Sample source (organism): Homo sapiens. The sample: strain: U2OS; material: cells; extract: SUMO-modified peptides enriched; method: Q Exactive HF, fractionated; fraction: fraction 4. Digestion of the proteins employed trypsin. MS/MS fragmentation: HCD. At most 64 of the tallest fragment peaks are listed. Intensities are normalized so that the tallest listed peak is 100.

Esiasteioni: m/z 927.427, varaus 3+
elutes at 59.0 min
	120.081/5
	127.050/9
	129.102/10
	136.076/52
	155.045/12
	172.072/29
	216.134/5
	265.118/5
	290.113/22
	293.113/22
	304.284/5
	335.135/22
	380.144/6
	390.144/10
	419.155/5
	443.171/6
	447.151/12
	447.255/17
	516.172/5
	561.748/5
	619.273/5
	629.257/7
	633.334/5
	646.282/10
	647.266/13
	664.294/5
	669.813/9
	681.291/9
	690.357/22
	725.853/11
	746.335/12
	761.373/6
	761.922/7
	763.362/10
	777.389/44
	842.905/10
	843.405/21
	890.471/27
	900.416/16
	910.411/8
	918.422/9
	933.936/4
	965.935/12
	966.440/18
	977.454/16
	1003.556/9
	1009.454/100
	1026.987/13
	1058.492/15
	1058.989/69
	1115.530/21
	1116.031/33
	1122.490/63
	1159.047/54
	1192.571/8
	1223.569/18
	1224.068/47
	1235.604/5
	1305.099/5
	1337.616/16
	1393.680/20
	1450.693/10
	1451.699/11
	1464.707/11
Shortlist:
1) GNYESLVSMDYAISKPDLM[Oxidation]SQMER (moderate)
2) GNYESLVSMDYAISKPDLMSQM[Oxidation]ER (very weak)
Positional isomers that this scan does not fully resolve.
Source protein: Zinc finger protein 777 (ZNF777, Q9ULD5); Organism: Homo sapiens
Annotated peaks, assuming the first:
136.076 → immonium Y
155.045 → b2-NH3
172.072 → b2
216.134 → int. SK
265.118 → int. YE-CO
293.113 → int. YE
335.135 → b3
380.144 → int. YES
447.151 → b4-NH3
561.748 → y9(2+)
646.282 → b6-H2O
647.266 → b6-NH3
664.294 → b6
725.853 → y12(2+)
746.335 → b7-NH3
761.373 → y13(2+)
763.362 → b7
842.905 → y14(2+)
900.416 → y15(2+)
910.411 → y7
933.936 → y16-CH4SO(2+)
965.935 → y16(2+)
966.440 → y16(2+)+i
977.454 → y17-CH4SO(2+)
1009.454 → y17(2+)
1026.987 → y18-CH4SO(2+)
1058.492 → y9-CH4SO
1058.989 → y18(2+)
1115.530 → y19(2+)
1116.031 → y19(2+)+i
1122.490 → y9
1159.047 → y20(2+)
1223.569 → y21(2+)
1224.068 → y21(2+)+i
1305.099 → y22(2+)
1337.616 → y11
1450.693 → y12
1451.699 → y12+i